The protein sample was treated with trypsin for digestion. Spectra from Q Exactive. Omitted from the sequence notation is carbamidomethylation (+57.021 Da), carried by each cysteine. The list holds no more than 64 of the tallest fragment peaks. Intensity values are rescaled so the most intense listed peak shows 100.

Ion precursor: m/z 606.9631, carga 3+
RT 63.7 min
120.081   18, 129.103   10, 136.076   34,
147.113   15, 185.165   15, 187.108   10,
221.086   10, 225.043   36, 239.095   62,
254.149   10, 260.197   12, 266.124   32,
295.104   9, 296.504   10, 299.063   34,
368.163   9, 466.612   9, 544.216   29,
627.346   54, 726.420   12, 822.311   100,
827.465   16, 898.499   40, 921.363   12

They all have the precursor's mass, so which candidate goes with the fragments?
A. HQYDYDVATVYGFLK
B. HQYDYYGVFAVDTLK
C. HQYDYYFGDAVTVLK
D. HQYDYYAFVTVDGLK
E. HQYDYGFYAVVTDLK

A.

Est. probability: 99%
Peak identities: 822.311 b6, 627.346 y5, 898.499 y8, 136.076 Imm-Y, 266.124 b2, 544.216 b4, 120.081 Imm-F, 827.465 y7, 147.113 y1, 921.363 b7, 726.420 y6, 260.197 y2, 129.103 y1-H2O, 368.163 YGF internal